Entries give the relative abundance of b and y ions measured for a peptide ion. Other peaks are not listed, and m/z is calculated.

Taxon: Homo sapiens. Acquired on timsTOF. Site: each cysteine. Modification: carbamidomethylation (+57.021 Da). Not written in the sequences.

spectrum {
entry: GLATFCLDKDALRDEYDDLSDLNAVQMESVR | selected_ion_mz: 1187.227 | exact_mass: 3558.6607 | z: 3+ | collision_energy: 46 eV
pico 749.361 intens. 44 y6
pico 788.885 intens. 100 y14^2
pico 919.467 intens. 8 y8
pico 992.452 intens. 81 y17^2
pico 1033.510 intens. 96 y9
pico 1049.973 intens. 68 b18^2
pico 1146.594 intens. 38 y10
pico 1150.031 intens. 73 b20^2
pico 1192.567 intens. 17 b11
pico 1220.076 intens. 87 y21^2
pico 1461.737 intens. 41 y13
}

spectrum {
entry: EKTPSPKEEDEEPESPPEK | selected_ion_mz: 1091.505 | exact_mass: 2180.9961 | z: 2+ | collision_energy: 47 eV
pico 258.145 intens. 81 b2
pico 470.261 intens. 100 y4
pico 543.277 intens. 52 b5
pico 557.293 intens. 49 y5
pico 783.388 intens. 42 y7
pico 1026.510 intens. 59 b9
pico 1041.474 intens. 11 y9
pico 1270.580 intens. 45 b11
pico 1399.622 intens. 93 b12
}

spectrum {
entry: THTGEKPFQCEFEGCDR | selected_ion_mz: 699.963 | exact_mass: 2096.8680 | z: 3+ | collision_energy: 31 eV
pico 397.183 intens. 63 b4
pico 507.198 intens. 50 y4
pico 654.321 intens. 100 b6
pico 658.290 intens. 87 b11^2
pico 722.785 intens. 81 y11^2
pico 783.309 intens. 72 y6
pico 786.832 intens. 85 y12^2
pico 879.864 intens. 66 y14^2
pico 930.388 intens. 81 y15^2
pico 1072.382 intens. 42 y8
}

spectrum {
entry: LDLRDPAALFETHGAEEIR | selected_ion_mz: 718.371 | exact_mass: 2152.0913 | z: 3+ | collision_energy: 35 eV
pico 288.203 intens. 100 y2
pico 391.214 intens. 48 b7^2
pico 406.206 intens. 60 y7^2
pico 521.252 intens. 64 y9^2
pico 546.288 intens. 80 y4
pico 613.330 intens. 51 b5
pico 617.325 intens. 38 y5
pico 621.330 intens. 32 b11^2
pico 651.328 intens. 70 y11^2
pico 674.347 intens. 52 y6
pico 740.383 intens. 30 b13^2
pico 781.420 intens. 37 b7
pico 804.412 intens. 6 b15^2
pico 811.406 intens. 38 y7
pico 828.405 intens. 63 y15^2
pico 852.457 intens. 6 b8
pico 868.934 intens. 85 b16^2
pico 906.455 intens. 40 y16^2
pico 912.453 intens. 43 y8
pico 933.455 intens. 39 b17^2
pico 965.541 intens. 46 b9
pico 1041.496 intens. 23 y9
pico 1112.610 intens. 34 b10
pico 1188.564 intens. 23 y10
pico 1241.652 intens. 13 b11
}

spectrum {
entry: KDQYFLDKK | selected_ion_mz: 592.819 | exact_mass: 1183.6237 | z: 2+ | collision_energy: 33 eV
pico 244.129 intens. 67 b2
pico 275.208 intens. 28 y2
pico 372.188 intens. 100 b3
pico 390.235 intens. 17 y3
pico 535.251 intens. 13 b4
pico 650.387 intens. 54 y5
pico 682.320 intens. 51 b5
pico 795.404 intens. 83 b6
pico 813.451 intens. 40 y6
pico 910.430 intens. 46 b7
pico 941.509 intens. 54 y7
pico 1038.526 intens. 29 b8
pico 1056.536 intens. 37 y8
}

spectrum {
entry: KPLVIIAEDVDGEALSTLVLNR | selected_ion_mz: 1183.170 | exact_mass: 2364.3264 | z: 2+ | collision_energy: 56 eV
pico 339.239 intens. 57 b3
pico 402.246 intens. 34 y3
pico 438.307 intens. 53 b4
pico 501.314 intens. 43 y4
pico 551.392 intens. 65 b5
pico 614.398 intens. 32 y5
pico 664.476 intens. 33 b6
pico 715.446 intens. 37 y6
pico 735.513 intens. 100 b7
pico 802.478 intens. 41 y7
pico 864.555 intens. 60 b8
pico 915.562 intens. 8 y8
pico 979.582 intens. 15 b9
pico 986.599 intens. 35 y9
pico 1078.651 intens. 35 b10
pico 1172.663 intens. 18 y11
pico 1193.678 intens. 26 b11
pico 1287.690 intens. 36 y12
pico 1386.759 intens. 17 y13
pico 1701.865 intens. 15 y16
}

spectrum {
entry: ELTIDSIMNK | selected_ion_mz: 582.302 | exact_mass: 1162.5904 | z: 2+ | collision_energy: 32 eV
pico 261.156 intens. 47 y2
pico 392.196 intens. 100 y3
pico 505.280 intens. 25 y4
pico 592.312 intens. 51 y5
pico 659.325 intens. 51 b6
pico 707.339 intens. 58 y6
pico 820.423 intens. 50 y7
pico 903.449 intens. 53 b8
pico 921.471 intens. 44 y8
pico 1034.555 intens. 26 y9
}